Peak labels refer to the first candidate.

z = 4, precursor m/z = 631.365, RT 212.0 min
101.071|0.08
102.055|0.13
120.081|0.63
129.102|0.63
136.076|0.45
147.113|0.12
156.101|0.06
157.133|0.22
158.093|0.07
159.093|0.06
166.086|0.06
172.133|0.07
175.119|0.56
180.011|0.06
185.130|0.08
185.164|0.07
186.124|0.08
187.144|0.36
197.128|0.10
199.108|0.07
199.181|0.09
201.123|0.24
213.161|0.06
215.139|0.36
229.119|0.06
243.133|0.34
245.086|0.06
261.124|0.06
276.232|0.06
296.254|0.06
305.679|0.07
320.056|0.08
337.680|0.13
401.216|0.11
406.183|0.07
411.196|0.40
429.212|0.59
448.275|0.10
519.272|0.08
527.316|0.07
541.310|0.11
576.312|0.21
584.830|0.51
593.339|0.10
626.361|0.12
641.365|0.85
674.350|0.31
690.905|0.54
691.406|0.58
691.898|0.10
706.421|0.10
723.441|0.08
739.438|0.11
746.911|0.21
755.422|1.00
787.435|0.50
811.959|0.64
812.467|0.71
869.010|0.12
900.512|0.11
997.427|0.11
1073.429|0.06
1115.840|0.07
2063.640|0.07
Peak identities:
102.055  imm. E
158.093  y1-NH3
175.119  y1
185.164  VI-CO internal
199.108  b4-NH3++
201.123  IS internal
213.161  VI internal
215.139  LE-CO internal
229.119  EV internal
243.133  LE internal
261.124  LM[+15.9949] internal
337.680  b6++
401.216  y3
448.275  y7++
527.316  b5
541.310  y9++
576.312  y10-NH3++
584.830  y10++
626.361  y5
641.365  y11++
674.350  b6
690.905  y12++
691.406  y12++ M+1
723.441  b7-CH4SO
739.438  y6
746.911  y13-NH3++
755.422  y13++
787.435  b7
811.959  y14++
812.467  y14++ M+1
900.512  b8
What it could be:
1. DGLKLM[+15.9949]LLLEVISGERLPKPER (very high)
Modified residues: oxidation on M6
Chemical formula: C112H196N30O33S
Calculated monoisotopic mass: 2521.4302 Da
Share of listed intensity explained: 63%
Protein: Alpha-actinin-4 (ACTN4, O43707)
Residues: 80-101
Measured neutral mass: 2521.431 Da

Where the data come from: Derived from Homo sapiens. Experimental condition: strain: HUVEC (primary human umbilical vein endothelial cells); material: endothelial cells; treatment: interleukin 1-beta; extract: nuclear protein fraction; method: label-free DDA, Q Exactive. Digestion was done with trypsin. The spectra were recorded with HCD fragmentation.